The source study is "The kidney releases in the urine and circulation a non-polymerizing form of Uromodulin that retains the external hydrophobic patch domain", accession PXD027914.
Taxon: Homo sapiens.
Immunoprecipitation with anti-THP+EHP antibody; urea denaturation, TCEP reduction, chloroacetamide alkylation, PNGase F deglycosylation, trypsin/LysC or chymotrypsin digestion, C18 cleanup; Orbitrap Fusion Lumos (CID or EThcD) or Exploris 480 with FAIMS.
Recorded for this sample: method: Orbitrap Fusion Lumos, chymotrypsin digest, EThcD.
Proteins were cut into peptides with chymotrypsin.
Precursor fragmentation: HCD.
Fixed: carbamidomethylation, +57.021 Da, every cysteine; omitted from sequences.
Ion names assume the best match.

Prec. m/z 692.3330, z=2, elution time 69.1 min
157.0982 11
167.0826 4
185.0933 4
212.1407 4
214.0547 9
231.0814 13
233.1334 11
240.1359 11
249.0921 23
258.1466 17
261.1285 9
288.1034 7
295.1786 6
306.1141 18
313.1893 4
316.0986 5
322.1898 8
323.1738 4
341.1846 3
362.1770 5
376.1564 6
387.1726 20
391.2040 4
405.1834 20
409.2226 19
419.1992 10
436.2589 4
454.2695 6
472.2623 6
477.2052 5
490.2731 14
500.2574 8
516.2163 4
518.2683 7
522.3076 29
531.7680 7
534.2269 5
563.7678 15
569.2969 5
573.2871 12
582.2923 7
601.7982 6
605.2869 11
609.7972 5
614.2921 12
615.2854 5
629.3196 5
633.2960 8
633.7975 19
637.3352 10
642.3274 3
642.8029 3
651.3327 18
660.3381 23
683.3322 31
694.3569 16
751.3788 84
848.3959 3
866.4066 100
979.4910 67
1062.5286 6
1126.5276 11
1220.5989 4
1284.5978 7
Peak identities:
y2 +RF	322.1898
y3 +S	409.2226
y4 +L	522.3076
y5 +D	637.3352
y6 +G	694.3569
y7 +G	751.3788
y8 +D	866.4066
y9 +L	979.4910
y10 +M[Oxidation]	1126.5276
y10++	563.7678
y11++ +T	614.2921
y12 +G	1284.5978
y12++	642.8029
b2 +VG	157.0982
b3 +T	258.1466
b4 +M[Oxidation]	405.1834
b5 +L	518.2683
b6 +D	633.2960
b12++	609.7972
y8-H2O	848.3959
y10-CH4SO	1062.5286
y10-CH4SO++	531.7680
y11-CH4SO++	582.2923
y11-H2O++	605.2869
y12-CH4SO	1220.5989
y12-H2O++	633.7975
b3-H2O	240.1359
b4-CH4SO	341.1846
b4-H2O	387.1726
b5-CH4SO	454.2695
b5-H2O	500.2574
b6-CH4SO	569.2969
b6-H2O	615.2854
a5	490.2731
prec-CH4SO++	660.3381
prec-H2O++	683.3322
int. TM[Oxidation]-H2O	231.0814
int. M[Oxidation]L-CO	233.1334
int. TM[Oxidation]	249.0921
int. M[Oxidation]L	261.1285
int. GTM[Oxidation]-H2O	288.1034
int. GTM[Oxidation]	306.1141
int. TM[Oxidation]L	362.1770
int. M[Oxidation]LD	376.1564
int. GTM[Oxidation]L	419.1992
int. TM[Oxidation]LD	477.2052
Match: VGTM[Oxidation]LDGGDLSRF
Chance of being right: 0.99
Modifications: oxidation on M4 | Molecular formula: C58H94N16O21S | Calculated monoisotopic mass: 1382.6500 Da | Precursor mass error: +1.0 ppm | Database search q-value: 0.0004 | Protein: Uromodulin (UMOD, P07911) | Measured neutral mass: 1382.651 Da | Order not shown by the fragments: none